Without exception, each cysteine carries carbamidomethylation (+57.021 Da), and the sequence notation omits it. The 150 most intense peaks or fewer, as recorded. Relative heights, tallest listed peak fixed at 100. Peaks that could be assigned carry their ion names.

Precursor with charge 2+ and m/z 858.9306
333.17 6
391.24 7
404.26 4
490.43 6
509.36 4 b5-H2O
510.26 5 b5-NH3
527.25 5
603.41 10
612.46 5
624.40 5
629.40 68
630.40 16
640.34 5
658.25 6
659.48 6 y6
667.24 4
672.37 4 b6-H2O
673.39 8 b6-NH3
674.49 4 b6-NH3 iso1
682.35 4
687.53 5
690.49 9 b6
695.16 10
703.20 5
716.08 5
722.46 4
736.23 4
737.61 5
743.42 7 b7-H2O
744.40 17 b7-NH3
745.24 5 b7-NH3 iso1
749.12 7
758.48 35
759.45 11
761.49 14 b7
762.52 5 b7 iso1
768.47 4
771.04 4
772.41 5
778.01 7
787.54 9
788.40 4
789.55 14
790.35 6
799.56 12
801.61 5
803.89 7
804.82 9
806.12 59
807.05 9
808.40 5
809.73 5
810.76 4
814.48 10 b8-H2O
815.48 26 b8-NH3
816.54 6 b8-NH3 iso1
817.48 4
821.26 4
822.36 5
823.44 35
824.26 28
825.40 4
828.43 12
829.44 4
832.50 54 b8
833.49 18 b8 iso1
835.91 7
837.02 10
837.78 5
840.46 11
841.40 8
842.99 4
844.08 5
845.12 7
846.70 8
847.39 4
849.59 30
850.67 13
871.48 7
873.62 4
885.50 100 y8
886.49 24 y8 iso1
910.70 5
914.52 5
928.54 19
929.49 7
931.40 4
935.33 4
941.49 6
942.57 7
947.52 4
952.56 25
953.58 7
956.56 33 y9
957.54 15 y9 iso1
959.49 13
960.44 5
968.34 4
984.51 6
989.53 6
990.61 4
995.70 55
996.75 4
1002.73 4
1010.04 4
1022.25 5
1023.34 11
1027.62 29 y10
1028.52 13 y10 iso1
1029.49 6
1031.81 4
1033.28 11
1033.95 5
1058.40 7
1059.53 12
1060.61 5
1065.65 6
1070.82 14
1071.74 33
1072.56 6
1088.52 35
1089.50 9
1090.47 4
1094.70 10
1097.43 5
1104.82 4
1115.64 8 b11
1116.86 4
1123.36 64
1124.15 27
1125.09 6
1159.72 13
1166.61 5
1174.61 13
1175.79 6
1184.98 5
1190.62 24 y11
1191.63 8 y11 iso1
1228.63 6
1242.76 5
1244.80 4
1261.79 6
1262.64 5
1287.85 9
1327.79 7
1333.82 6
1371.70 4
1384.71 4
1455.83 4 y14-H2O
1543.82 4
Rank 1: ENVLAYAAPEGENALR, 0.99
Mods: none; Elemental formula: C74H117N21O26; Matched intensity: 27%; Backbone bonds with an ion: 6 of 15; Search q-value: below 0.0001; Residues the ladder does not order: E1-A5, P9-E10, E12-R16

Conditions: Biological source: Eubacterium limosum. Experimental condition: strain: ATCC 8486; material: cells; medium: defined medium with 50 mM proline betaine; treatment: growth substrate proline betaine. Protease used: trypsin. Note that the instrument was Orbitrap Fusion. MS2 resolution: low (0.5 m/z tolerance).